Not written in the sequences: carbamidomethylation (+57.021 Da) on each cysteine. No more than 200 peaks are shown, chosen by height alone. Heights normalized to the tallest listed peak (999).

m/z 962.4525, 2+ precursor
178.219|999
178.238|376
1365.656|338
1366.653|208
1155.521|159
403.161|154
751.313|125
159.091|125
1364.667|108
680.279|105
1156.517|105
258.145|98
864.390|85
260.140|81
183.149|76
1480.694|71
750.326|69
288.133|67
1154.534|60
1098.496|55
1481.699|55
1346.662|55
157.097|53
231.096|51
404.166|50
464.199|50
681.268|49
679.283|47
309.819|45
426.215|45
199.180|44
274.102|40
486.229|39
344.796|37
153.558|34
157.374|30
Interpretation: GVTWDPIGSFIASQ(deam)SDDK
Assignment confidence: 0.95
Mods: deamidation on Q14
Molecular formula: C85H126N20O31
Calculated monoisotopic mass: 1922.8898 Da
Error: +0.3 ppm
Matched intensity: 45%
Cleavages seen: 10 of 17
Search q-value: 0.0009
Ions assigned:
- y4, 464.199
- y6, 680.279
- y7, 751.313
- y8, 864.390
- y10, 1098.496
- y11, 1155.521
- y13, 1365.656
- y14, 1480.694
- b2, 157.097
- b3, 258.145
- b4-H2O, 426.215
- int. TWD, 403.161
- W immonium, 159.091
- int. TWD M+1, 404.166
- y11 M+1, 1156.517
- y13 M+1, 1366.653
- y14 M+1, 1481.699

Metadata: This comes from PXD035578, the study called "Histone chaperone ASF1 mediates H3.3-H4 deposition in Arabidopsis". Sample from Arabidopsis thaliana. The sample: strain: Col-0; method: IP-MS, 140 min gradient, Orbitrap. Peptides were produced with trypsin as the protease. Fragmentation | HCD.